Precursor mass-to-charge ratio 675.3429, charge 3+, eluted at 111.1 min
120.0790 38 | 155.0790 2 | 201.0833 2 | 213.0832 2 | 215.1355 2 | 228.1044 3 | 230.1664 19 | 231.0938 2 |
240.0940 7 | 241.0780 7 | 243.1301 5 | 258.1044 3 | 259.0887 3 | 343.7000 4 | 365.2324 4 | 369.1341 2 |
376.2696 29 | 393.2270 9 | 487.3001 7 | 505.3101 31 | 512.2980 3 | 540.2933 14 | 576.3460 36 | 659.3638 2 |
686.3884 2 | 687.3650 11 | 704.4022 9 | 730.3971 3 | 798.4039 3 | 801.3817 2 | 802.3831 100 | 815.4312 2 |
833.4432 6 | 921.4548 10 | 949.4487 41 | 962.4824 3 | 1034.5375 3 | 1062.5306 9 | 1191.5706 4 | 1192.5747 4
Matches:
1) (+229.16)-YFFDFLEEQAEK(+229.16) [0.99]
Calculated mass: 2023.0344 Da | Precursor error: -13.6 ppm | Intensity explained: 97% | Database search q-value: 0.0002 | Order not shown by the fragments: none
Annotated peaks:
120.0790 38 [F immonium] | 155.0790 2 [?] | 201.0833 2 [internal-AE] | 213.0832 2 [?] | 215.1355 2 [internal-LE-CO] | 228.1044 3 [?] | 230.1664 19 [tag ion] | 231.0938 2 [internal-EE-CO] |
240.0940 7 [internal-EQ-H2O] | 241.0780 7 [internal-EE-H2O] | 243.1301 5 [internal-LE] | 258.1044 3 [internal-EQ] | 259.0887 3 [internal-EE] | 343.7000 4 [y4-H2O 2+] | 365.2324 4 [a1] | 369.1341 2 [?] |
376.2696 29 [y1] | 393.2270 9 [b1] | 487.3001 7 [y2-H2O] | 505.3101 31 [y2] | 512.2980 3 [a2] | 540.2933 14 [b2] | 576.3460 36 [y3] | 659.3638 2 [a3] |
686.3884 2 [y4-H2O] | 687.3650 11 [b3] | 704.4022 9 [y4] | 730.3971 3 [?] | 798.4039 3 [?] | 801.3817 2 [?] | 802.3831 100 [b4] | 815.4312 2 [y5-H2O] |
833.4432 6 [y5] | 921.4548 10 [a5] | 949.4487 41 [b5] | 962.4824 3 [y6] | 1034.5375 3 [a6] | 1062.5306 9 [b6] | 1191.5706 4 [b7] | 1192.5747 4 [b7 M+1]

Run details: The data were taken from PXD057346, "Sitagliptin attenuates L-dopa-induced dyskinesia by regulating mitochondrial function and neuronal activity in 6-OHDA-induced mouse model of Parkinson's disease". Source species: Mus musculus. The study tests whether sitagliptin, an antidiabetic drug, reduces L-dopa-induced dyskinesia in a mouse model of Parkinson's disease made by unilateral 6-OHDA lesion. Lesioned mice received L-dopa with vehicle or with sitagliptin for 11 days, and striatal proteomes were compared by TMT 11-plex labelling with high-pH fractionation. The peptides come from proteins digested with trypsin. MS2 spectra: HCD, acquired on Orbitrap Exploris 240.